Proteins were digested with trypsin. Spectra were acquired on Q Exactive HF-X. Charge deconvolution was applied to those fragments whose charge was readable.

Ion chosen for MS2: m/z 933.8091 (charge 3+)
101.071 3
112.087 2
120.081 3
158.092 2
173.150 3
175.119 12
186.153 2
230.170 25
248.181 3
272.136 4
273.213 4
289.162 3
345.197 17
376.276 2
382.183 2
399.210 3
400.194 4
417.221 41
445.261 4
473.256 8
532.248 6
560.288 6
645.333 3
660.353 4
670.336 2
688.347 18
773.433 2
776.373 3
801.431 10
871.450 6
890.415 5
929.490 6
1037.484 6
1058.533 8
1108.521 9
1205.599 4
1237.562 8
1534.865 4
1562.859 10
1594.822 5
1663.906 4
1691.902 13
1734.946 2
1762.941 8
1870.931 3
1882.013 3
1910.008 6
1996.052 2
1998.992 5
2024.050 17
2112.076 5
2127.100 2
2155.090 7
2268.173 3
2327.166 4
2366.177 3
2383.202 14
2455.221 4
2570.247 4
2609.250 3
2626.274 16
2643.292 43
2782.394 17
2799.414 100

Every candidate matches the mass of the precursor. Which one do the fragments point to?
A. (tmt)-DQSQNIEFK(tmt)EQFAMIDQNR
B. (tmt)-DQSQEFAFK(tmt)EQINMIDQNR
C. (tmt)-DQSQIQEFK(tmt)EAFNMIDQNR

C, namely (tmt)-DQSQIQEFK(tmt)EAFNMIDQNR.

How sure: 99%
Assigned peaks: immonium Q at 101.071; immonium R-NH3 at 112.087; immonium F at 120.081; y_1-NH3 at 158.092; y_1 at 175.119; cleaved tag at 230.170; y_2-NH3 at 272.136; y_2 at 289.162; b_1 at 345.197; y_3-H2O at 399.210; y_3-NH3 at 400.194; y_3 at 417.221; a_2 at 445.261; b_2 at 473.256; y_4 at 532.248; b_3 at 560.288; y_5 at 645.333; a_4 at 660.353; b_4-H2O at 670.336; b_4 at 688.347; a_5 at 773.433; y_6 at 776.373; b_5 at 801.431; y_12^2 at 871.450; y_7 at 890.415; b_6 at 929.490; y_8 at 1037.484; b_7 at 1058.533; y_9 at 1108.521; b_8 at 1205.599; y_10 at 1237.562; a_9 at 1534.865; b_9 at 1562.859; y_11 at 1594.822; a_10 at 1663.906; b_10 at 1691.902; a_11 at 1734.946; b_11 at 1762.941; y_13 at 1870.931; a_12 at 1882.013; b_12 at 1910.008; a_13 at 1996.052; y_14 at 1998.992; b_13 at 2024.050; y_15 at 2112.076; a_14 at 2127.100; b_14 at 2155.090; b_15 at 2268.173; y_17 at 2327.166; b_16-NH3 at 2366.177; b_16 at 2383.202; y_18 at 2455.221; precursor at 2799.414